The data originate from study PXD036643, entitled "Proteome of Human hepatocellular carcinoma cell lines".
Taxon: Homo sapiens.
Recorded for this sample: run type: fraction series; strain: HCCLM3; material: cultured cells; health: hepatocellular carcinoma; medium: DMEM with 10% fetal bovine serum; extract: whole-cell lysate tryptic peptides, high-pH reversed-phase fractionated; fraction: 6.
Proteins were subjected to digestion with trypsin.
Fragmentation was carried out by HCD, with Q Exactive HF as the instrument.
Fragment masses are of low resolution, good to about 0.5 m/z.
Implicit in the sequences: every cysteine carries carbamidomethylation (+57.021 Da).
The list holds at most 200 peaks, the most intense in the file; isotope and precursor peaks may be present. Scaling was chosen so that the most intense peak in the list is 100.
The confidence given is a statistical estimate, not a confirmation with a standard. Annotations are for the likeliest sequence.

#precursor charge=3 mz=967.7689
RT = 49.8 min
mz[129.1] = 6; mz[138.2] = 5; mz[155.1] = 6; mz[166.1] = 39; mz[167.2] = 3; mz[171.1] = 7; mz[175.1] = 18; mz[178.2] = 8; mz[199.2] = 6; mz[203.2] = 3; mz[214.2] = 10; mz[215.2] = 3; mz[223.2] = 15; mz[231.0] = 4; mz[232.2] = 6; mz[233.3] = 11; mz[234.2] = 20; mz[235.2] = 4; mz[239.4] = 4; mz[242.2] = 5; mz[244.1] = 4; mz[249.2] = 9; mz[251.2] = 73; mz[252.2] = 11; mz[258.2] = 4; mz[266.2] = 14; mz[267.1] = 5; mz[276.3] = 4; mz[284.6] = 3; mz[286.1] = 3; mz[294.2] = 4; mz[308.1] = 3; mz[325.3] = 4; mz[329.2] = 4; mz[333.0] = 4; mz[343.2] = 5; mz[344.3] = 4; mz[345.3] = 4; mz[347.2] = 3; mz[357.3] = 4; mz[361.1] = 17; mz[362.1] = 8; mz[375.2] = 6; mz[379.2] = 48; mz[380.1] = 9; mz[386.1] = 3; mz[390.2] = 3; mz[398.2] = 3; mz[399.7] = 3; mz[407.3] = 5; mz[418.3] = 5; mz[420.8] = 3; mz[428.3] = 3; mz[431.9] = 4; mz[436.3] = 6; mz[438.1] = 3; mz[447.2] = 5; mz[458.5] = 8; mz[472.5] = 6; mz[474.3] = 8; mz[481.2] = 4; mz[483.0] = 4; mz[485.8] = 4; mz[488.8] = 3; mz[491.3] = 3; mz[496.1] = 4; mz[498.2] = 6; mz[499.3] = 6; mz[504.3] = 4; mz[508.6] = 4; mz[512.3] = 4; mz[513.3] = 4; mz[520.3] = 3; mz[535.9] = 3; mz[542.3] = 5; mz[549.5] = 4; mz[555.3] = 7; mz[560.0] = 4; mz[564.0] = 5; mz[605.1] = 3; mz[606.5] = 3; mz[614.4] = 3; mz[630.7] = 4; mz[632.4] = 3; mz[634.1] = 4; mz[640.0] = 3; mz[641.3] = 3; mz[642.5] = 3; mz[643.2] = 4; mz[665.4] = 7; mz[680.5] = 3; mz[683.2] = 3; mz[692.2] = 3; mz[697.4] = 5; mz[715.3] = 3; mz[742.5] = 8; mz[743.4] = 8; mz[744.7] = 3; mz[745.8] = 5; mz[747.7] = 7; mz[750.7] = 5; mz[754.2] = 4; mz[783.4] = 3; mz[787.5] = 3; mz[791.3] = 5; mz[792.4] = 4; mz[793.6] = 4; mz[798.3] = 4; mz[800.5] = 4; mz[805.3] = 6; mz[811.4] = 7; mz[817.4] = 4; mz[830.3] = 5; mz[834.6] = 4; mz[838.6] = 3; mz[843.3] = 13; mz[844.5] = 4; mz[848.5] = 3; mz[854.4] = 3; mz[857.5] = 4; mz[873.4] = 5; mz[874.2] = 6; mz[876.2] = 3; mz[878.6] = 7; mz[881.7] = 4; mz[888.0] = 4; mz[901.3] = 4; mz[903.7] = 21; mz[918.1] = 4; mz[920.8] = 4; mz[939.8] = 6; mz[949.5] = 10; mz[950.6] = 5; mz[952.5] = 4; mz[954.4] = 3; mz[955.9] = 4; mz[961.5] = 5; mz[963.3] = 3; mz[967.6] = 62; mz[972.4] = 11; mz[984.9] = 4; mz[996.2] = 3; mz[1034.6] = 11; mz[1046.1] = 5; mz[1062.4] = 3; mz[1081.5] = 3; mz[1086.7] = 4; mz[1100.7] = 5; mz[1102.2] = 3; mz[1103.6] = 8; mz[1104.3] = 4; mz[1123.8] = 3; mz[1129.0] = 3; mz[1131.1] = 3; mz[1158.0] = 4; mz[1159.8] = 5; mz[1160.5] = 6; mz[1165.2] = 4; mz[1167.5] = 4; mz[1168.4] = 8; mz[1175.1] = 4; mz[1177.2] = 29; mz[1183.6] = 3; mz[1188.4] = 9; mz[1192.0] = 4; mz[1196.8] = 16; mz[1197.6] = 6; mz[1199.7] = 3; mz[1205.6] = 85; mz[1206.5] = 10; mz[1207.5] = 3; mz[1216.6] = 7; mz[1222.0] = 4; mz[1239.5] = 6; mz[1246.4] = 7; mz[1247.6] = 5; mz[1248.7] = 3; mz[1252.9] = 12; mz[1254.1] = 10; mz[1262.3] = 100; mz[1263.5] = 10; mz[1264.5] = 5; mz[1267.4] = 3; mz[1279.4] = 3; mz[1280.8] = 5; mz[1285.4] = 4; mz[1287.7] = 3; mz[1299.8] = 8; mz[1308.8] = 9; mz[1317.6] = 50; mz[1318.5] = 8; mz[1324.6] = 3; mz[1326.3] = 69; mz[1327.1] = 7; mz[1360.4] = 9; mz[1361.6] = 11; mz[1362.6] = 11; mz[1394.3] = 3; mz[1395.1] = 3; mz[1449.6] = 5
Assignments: no ion series assigned
What it could be: unassigned
Measured neutral mass: 2900.285 Da